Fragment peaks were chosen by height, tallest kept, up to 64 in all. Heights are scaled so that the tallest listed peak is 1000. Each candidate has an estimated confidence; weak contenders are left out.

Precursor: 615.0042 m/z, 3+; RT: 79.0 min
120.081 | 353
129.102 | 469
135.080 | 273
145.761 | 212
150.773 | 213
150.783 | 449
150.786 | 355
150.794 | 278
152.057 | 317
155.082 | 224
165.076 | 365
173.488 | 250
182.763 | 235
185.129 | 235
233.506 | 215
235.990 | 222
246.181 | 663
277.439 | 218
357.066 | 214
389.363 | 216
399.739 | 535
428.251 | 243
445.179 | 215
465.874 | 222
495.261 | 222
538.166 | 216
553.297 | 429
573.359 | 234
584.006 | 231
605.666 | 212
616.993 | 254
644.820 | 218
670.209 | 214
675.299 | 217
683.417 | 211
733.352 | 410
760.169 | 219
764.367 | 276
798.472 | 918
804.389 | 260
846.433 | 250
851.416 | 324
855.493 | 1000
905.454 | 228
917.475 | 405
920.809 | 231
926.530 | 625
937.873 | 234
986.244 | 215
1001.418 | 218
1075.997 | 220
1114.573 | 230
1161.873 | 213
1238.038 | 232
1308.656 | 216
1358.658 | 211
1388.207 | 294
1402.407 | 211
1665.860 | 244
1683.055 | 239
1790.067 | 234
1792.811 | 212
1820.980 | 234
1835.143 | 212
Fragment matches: 246.181 y(2)+ +VK, 573.359 y(5)+ +VLD, 798.472 y(7)+ +PQ, 399.739 y(7)++, 855.493 y(8)+ +G, 428.251 y(8)++, 926.530 y(9)+ +A, 733.352 b(6)+, 846.433 b(7)+ +L, 917.475 b(8)+ +A, 129.102 y(1)-H2O+, 553.297 int. PQVLD, 120.081 immonium F
Assignment: FKQEEALAAGPQVLDVK - good
Modifications: none; Molecular formula: C83H135N21O26; Theoretical neutral mass: 1841.9887 Da; Share of listed intensity explained: 35%; Bonds covered: 7 of 16; Protein: Leucine--tRNA ligase (CHLRE_06g293582v5, A0A2K3DQF5); Order taken from the database: F1-A6, P11-Q12, V13-D15, V16-K17

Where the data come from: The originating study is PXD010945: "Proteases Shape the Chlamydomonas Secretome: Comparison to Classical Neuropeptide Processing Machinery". The material is from Chlamydomonas reinhardtii. Recorded for this sample: material: soluble secretome of mating gametes; extract: SDS-PAGE gel slice, tryptic digest. The proteins were cleaved with trypsin. Acquisition instrument: Orbitrap Fusion.